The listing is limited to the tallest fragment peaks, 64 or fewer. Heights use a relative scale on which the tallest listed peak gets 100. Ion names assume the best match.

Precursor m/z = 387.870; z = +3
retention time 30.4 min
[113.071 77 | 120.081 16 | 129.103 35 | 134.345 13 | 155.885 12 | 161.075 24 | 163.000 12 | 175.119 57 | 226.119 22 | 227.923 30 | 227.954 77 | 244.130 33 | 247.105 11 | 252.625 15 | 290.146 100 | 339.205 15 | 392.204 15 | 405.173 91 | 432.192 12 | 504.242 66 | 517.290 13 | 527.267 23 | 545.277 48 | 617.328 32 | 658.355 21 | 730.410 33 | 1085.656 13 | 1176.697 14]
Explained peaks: 175.119 y1 +R; 290.146 y2 +D; 405.173 y3 +D; 504.242 y4 +V; 252.625 y4 2+; 617.328 y5 +I; 730.410 y6 +L; 432.192 b4; 545.277 b5 +L; 658.355 b6 +I; 527.267 b5-H2O; 161.075 a2; 244.130 internal-DK
First choice: GMDKLIVDDR
Est. probability: 0.99
Next best: none
Modifications: none | Formula: C48H84N14O17S | Backbone bonds with an ion: 6 of 9 | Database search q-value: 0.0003

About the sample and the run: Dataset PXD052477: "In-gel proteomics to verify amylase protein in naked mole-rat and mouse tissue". Organisms in this study: Mus musculus and Heterocephalus glaber. The study asks how naked mole-rat hearts handle glycogen under anoxia and whether amylase protein is present in naked mole-rat and mouse organs. Heart, liver and brain homogenates from both species were separated by SDS-PAGE, and bands in the expected amylase size ranges were excised and analysed by proteomics to verify amylase. Experimental condition: extract: in-gel tryptic digest. Digested with trypsin. Acquisition: HCD on Orbitrap Exploris 480.